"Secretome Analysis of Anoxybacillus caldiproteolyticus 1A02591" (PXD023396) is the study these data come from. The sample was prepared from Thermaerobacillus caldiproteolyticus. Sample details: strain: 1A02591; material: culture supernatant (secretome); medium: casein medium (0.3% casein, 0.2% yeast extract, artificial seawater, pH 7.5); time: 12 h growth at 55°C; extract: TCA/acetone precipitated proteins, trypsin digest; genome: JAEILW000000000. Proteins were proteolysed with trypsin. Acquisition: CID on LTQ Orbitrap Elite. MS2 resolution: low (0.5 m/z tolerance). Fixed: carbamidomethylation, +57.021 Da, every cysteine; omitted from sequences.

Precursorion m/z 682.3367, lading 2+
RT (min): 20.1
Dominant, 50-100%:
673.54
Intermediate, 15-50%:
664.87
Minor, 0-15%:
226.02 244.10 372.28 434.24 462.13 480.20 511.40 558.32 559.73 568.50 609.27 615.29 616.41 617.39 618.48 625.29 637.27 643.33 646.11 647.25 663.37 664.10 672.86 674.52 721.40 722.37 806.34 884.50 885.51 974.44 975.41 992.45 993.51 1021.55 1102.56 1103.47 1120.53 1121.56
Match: EVNHYYGEKPK (confident, 99%)
Modifications: none; Chemical formula: C62H90N16O19; Monoisotopic mass: 1362.6568 Da; Precursor mass error: +1.5 ppm; Explained intensity: 63%; Backbone bonds with an ion: 7 of 10; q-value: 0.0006
Interpreted peaks: 244.10 y(2), 372.28 y(3), 480.20 b(4), 511.40 y(8)++, 558.32 y(5), 568.50 y(9)++, 615.29 a(5), 625.29 b(5)-H2O, 643.33 b(5), 673.54 precursor-H2O++, 721.40 y(6), 722.37 y(6) isotope, 806.34 b(6), 884.50 y(7), 885.51 y(7) isotope, 974.44 b(8)-H2O, 975.41 b(8)-NH3, 992.45 b(8), 993.51 b(8) isotope, 1021.55 y(8), 1102.56 b(9)-H2O, 1120.53 b(9), 1121.56 b(9) isotope